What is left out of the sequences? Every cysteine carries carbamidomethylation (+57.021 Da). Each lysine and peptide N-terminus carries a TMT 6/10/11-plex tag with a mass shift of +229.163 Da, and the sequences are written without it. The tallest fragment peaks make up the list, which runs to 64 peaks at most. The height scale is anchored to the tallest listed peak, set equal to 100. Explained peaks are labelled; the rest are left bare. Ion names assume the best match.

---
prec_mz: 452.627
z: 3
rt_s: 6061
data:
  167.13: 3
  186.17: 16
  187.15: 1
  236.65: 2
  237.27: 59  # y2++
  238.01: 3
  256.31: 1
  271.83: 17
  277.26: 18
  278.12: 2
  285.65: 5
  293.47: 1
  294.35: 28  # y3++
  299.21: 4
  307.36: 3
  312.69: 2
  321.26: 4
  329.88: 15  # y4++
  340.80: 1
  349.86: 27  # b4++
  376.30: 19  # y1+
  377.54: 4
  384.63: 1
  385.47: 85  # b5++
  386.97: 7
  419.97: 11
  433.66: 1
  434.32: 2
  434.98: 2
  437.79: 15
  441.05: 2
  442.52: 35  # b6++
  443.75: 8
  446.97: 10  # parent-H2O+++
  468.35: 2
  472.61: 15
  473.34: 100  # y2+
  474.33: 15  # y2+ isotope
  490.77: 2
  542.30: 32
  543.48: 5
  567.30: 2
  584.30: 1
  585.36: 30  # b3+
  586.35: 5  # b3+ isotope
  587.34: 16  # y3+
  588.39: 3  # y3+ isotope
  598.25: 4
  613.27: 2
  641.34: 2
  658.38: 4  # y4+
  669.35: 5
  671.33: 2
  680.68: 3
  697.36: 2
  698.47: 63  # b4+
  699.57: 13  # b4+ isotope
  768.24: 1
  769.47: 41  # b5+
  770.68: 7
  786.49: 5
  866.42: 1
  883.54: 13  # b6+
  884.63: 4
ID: LEIIANPK
Confidence: 99%
Molecular formula: C57[13C]8H112N12[15N]2O16
Monoisotopic mass: 1354.8590 Da
Bonds covered: 5 of 7
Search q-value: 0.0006
Protein's organism: Paratrimastix pyriformis

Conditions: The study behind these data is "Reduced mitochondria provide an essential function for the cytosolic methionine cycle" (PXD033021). This sample is of Paratrimastix pyriformis origin. The sample: material: cells; tmt channels: differential centrifugation subcellular fractions (LOPIT). The protease here was trypsin. Instrument and fragmentation method: Orbitrap Fusion, CID. Fragment m/z values are accurate only to about 0.5.